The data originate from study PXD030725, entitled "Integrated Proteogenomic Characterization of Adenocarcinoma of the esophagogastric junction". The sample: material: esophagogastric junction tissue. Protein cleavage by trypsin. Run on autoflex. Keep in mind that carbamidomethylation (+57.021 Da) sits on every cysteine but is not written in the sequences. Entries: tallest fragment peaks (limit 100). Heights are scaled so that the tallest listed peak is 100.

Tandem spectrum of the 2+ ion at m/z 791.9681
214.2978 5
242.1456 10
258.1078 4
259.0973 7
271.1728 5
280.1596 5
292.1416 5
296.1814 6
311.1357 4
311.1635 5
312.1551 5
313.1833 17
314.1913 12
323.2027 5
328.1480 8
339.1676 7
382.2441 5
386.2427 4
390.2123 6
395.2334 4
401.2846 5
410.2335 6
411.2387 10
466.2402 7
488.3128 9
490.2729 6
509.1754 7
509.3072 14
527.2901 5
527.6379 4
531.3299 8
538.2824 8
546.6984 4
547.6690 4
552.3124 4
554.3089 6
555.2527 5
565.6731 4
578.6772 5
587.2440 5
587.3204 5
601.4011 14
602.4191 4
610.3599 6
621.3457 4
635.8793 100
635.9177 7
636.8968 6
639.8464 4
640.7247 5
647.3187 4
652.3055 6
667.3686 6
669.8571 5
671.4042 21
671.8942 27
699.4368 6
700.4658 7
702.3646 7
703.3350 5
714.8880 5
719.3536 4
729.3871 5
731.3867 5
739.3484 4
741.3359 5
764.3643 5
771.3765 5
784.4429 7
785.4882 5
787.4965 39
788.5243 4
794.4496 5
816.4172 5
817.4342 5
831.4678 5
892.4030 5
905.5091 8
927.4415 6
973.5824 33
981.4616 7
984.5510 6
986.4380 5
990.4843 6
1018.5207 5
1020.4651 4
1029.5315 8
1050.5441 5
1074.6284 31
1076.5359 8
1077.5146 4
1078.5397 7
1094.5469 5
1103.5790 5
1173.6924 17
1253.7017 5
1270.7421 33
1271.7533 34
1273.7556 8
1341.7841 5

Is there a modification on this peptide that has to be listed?
No.

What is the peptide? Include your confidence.
1) AAVAPVTWSVISLLR (confident, 99%)

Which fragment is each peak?
y3+ 401.2846, y4+ 488.3128, y5+ 601.4011, y6+ 700.4658, y7+ 787.4965, y8+ 973.5824, y9+ 1074.6284, y10+ 1173.6924, y11+ 1270.7421, y11++ 635.8793, y12+ 1341.7841, y12++ 671.4042, b3+ 242.1456, b4+ 313.1833, b5+ 410.2335, b6+ 509.3072, b7+ 610.3599, y2-NH3+ 271.1728, y11-NH3+ 1253.7017, a5+ 382.2441, y11+ isotope 1271.7533

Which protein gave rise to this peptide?
Calcium homeostasis modulator protein 2 (CALHM2, Q9HA72), residues 110 to 124.

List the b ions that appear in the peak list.
b3, b4, b5, b6 and b7.